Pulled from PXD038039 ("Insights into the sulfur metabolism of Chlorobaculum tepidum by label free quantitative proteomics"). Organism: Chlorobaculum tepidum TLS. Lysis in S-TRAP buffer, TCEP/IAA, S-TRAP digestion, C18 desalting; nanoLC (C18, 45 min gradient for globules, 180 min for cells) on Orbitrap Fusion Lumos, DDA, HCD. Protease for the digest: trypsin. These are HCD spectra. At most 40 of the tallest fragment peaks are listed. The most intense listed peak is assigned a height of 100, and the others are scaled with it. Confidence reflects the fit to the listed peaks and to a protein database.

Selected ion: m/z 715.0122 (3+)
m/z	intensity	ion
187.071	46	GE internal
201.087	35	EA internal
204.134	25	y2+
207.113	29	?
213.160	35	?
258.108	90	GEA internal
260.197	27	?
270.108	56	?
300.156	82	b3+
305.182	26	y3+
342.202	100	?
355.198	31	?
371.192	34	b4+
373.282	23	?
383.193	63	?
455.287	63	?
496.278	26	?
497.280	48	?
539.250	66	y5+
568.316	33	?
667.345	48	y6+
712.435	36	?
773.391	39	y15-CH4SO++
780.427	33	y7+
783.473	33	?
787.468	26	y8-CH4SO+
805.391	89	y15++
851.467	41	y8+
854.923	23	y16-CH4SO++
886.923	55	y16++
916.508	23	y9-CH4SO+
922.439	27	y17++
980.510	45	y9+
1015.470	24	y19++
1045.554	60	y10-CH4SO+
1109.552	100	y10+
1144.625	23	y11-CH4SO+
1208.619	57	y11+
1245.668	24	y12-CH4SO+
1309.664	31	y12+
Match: LGEAYGNETVEEALKSM(+15.99)TGK
Est. probability: 99%
Alternative assignments: nothing close
Monoisotopic mass: 2142.0151 Da
Precursor mass error: -0.1 ppm
Intensity explained: 66%
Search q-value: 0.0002
Protein: Elongation factor Ts (tsf, Q8KBK7)
Position in protein: 118-137
Organism: Chlorobaculum tepidum